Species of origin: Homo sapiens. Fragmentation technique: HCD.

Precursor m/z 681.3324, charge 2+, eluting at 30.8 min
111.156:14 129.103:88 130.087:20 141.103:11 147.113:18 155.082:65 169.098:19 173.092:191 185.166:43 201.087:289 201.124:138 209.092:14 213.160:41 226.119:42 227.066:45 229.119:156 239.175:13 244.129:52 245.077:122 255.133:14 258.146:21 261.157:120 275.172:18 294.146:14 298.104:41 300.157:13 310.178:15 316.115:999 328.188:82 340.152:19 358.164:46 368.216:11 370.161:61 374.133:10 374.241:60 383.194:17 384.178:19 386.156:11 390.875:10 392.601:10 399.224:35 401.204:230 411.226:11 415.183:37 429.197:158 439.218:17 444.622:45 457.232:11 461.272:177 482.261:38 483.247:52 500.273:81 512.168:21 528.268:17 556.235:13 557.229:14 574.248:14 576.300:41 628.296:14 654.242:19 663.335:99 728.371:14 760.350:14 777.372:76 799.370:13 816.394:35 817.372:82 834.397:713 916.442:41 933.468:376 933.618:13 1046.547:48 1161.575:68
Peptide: AEDLVGNSDSLNK
Confidence in the match: 99%
PTMs: none; Precursor mass error: +2.4 ppm; Intensity explained: 86%; Protein: Golgin subfamily A member 4 (GOLGA4, Q13439)
Fragment annotation:
129.10  y1-H2O
130.09  y1-NH3
147.11  y1
173.09  a2
185.17  LV-CO internal
201.09  b2
201.12  SL internal
213.16  LV internal
227.07  ED-H2O internal
229.12  DL internal
244.13  y2-NH3
245.08  ED internal
261.16  y2
298.10  b3-H2O
316.12  b3
328.19  DLV internal
340.15  EDL-H2O internal
358.16  EDL internal
374.13  GNSD internal
374.24  y3
401.20  a4
429.20  b4
457.23  EDLV internal
461.27  y4
500.27  a5
528.27  b5
576.30  y5
663.34  y6
760.35  y7-NH3
777.37  y7
816.39  y8-H2O
817.37  y8-NH3
834.40  y8
916.44  y9-NH3
933.47  y9
1046.55  y10
1161.58  y11